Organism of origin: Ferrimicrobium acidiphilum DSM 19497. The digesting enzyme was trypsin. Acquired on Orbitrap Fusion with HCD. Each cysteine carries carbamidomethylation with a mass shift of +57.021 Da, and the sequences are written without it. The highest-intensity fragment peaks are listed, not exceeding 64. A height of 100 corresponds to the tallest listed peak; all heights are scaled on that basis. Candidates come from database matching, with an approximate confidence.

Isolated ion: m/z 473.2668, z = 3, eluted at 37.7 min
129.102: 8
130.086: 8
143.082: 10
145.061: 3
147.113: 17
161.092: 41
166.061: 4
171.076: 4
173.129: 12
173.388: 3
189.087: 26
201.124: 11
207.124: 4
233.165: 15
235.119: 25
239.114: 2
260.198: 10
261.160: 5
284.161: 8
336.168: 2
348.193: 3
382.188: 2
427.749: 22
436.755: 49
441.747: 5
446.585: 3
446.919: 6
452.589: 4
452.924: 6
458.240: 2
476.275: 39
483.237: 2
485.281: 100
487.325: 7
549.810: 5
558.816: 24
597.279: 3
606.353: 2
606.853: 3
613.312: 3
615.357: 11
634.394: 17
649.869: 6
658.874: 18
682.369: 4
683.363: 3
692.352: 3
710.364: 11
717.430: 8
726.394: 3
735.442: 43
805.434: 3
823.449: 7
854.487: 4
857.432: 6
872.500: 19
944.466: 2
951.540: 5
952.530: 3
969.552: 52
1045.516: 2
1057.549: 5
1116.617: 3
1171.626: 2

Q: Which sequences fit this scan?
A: TSLFPHTFGGIIK
Probability: 0.99

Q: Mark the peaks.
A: y1-H2O (129.10), y1-NH3 (130.09), y1 (147.11), a2 (161.09), b2-H2O (171.08), SL-CO internal (173.13), b2 (189.09), SL internal (201.12), PH-CO internal (207.12), LF-CO internal (233.17), PH internal (235.12), HT internal (239.11), y2 (260.20), LF internal (261.16), b3-H2O (284.16), PHT internal (336.17), SLF internal (348.19), FPH internal (382.19), y8-H2O^2+ (427.75), y8^2+ (436.76), y9-H2O^2+ (476.28), FPHT internal (483.24), y9^2+ (485.28), y5 (487.33), y10-H2O^2+ (549.81), y10^2+ (558.82), PHTFGG internal (597.28), y11-H2O^2+ (606.35), y11-H2O^2+ 13C (606.85), y11^2+ (615.36), y6 (634.39), y12-H2O^2+ (649.87), y12^2+ (658.87), y7-H2O (717.43), y7 (735.44), y8-H2O (854.49), y8 (872.50), y9-H2O (951.54), y9-NH3 (952.53), y9 (969.55), b10 (1045.52), y10 (1116.62)

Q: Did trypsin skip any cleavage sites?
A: No site was missed.